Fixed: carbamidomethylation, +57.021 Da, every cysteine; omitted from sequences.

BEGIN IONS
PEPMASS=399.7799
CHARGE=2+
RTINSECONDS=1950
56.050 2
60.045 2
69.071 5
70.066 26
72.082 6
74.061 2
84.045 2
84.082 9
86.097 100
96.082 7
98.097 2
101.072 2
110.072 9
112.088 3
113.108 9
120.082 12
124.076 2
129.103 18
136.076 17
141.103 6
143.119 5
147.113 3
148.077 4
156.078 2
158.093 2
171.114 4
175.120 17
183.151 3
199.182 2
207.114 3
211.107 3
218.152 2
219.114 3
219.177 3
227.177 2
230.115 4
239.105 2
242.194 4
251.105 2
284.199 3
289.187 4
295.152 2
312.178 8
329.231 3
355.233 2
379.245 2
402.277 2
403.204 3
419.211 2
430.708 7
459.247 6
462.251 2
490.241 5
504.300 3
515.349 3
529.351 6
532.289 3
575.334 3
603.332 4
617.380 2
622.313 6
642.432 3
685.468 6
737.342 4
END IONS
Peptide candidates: {"IGLLLAAK": "99%"}
Mods: none | Molecular formula: C38H71N9O9 | Monoisotopic mass: 797.5375 Da | Intensity explained: 39% | Taxon: Homo sapiens | Observed mass: 797.545 Da
Assigned peaks: immonium L/I = 86.10, y_1-H2O+ = 129.10, immonium K-NH3 = 84.08, y_7+ = 685.47, a_2+ = 143.12, b_2+ = 171.11, y_3+ = 289.19, y_5+ = 515.35, y_1+ = 147.11, b_3+ = 284.20, y_2+ = 218.15, y_4+ = 402.28

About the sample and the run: The sample material stems from Homo sapiens. Conditions of this sample: material: kidney biopsy, formalin-fixed paraffin-embedded; clinical group: focal segmental glomerulosclerosis (children). The protein sample was treated with trypsin for digestion. Peptides were fragmented with HCD and the spectra were recorded on Q Exactive HF.